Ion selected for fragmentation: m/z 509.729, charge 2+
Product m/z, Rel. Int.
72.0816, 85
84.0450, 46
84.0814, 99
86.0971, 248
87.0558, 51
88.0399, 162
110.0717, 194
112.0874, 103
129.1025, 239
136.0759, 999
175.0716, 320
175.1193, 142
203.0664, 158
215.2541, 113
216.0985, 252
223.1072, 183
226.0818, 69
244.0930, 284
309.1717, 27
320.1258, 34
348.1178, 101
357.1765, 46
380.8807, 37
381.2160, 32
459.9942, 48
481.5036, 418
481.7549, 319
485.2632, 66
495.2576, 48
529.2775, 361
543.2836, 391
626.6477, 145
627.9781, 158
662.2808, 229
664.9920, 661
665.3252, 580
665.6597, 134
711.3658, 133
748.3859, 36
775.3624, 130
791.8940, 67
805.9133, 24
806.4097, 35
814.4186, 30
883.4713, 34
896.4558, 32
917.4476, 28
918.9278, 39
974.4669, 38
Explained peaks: no assignments
Best match: no reliable match
Precursor neutral mass: 1017.443 Da

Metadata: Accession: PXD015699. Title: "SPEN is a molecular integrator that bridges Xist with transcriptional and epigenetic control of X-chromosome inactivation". Sample: Mus musculus. Sample conditions: material: nuclear extract; extract: GFP-trap immunoprecipitate. Digestion of the proteins employed trypsin. Fragmentation by HCD; spectra measured on Q Exactive HF-X.